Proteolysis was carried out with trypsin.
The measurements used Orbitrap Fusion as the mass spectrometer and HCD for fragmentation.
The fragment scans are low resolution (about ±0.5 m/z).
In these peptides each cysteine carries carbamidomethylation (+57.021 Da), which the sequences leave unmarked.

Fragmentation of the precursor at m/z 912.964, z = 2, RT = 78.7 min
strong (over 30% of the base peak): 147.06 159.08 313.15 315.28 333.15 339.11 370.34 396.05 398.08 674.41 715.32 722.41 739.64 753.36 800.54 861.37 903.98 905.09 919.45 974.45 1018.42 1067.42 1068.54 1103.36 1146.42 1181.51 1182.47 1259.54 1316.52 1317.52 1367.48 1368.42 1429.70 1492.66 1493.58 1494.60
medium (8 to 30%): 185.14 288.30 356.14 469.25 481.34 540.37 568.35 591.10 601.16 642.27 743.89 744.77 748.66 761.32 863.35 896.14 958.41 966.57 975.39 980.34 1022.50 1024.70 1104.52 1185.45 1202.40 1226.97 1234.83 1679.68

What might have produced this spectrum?
[Gln->pyro-Glu]-QNLGINVELRNEEWK, 0.99

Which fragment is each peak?
147.06	y1
159.08	imm(W)
333.15	y2
339.11	b3
396.05	b4
481.34	a5
591.10	y4
715.32	y11 2+
722.41	b7
743.89	y12 2+
800.54	y13 2+
861.37	y6
903.98	p-H2O 2+
974.45	y7
975.39	y7 isotope
1103.36	y8
1104.52	y8 isotope
1185.45	y9-NH3
1202.40	y9
1316.52	y10
1317.52	y10 isotope
1429.70	y11
1492.66	b13
1493.58	b13 isotope

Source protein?
ABC transporter, substrate-binding protein, family 5 (HMPREF0389_00804, D6GQ29), residues 413 to 427.